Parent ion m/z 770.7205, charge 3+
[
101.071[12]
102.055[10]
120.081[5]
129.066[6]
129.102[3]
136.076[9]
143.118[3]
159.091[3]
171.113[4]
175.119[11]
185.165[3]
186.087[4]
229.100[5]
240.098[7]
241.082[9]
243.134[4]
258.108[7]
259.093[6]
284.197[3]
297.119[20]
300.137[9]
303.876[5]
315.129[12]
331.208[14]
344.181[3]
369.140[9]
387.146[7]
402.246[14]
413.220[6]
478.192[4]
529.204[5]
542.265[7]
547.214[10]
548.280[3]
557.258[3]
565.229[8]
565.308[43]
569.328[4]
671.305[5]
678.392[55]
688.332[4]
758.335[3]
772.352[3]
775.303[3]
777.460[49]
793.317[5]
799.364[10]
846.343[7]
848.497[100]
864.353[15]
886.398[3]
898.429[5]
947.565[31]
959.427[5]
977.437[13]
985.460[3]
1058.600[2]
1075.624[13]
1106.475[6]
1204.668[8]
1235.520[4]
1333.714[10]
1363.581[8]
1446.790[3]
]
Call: Q[Deamidated]GQYSPMAIEEQVAVIYAGVR
Probability: 50%
Not ruled out: QGQ[Deamidated]YSPMAIEEQVAVIYAGVR - 50%
Localization is not certain.
Source protein: ATP synthase F(1) complex subunit alpha, mitochondrial (ATP5F1A, P25705); Location: 473-493; Organism: Homo sapiens
Interpreted peaks for the first candidate: 101.071 immonium Q | 102.055 a1 | 129.066 int AG | 136.076 immonium Y | 143.118 int VA-CO | 171.113 int VA | 175.119 y1 | 186.087 int GQ | 229.100 int PM | 240.098 int EQ-H2O | 241.082 int EE-H2O | 243.134 int IE | 258.108 int EQ | 259.093 int EE | 284.197 int AVI | 297.119 b3-H2O | 300.137 int PMA | 315.129 b3 | 331.208 y3 | 402.246 y4 | 413.220 int PMAI | 478.192 b4 | 542.265 int PMAIE | 547.214 b5-H2O | 548.280 y5-NH3 | 565.229 b5 | 565.308 y5 | 671.305 int PMAIEE | 678.392 y6 | 775.303 b7-H2O | 777.460 y7 | 793.317 b7 | 846.343 b8-H2O | 848.497 y8 | 864.353 b8 | 947.565 y9 | 959.427 b9-H2O | 977.437 b9 | 1058.600 y10-NH3 | 1075.624 y10 | 1106.475 b10 | 1204.668 y11 | 1235.520 b11 | 1333.714 y12 | 1363.581 b12 | 1446.790 y13

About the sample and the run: The sample was taken from Homo sapiens. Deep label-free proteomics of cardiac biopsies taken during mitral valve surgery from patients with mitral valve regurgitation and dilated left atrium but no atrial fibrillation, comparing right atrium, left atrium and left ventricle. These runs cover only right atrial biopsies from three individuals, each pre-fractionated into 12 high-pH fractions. The sample: material: right atrium biopsy; clinical group: mitral valve regurgitation; fraction: 1. The peptides result from digestion with trypsin. These are HCD spectra acquired on Q Exactive.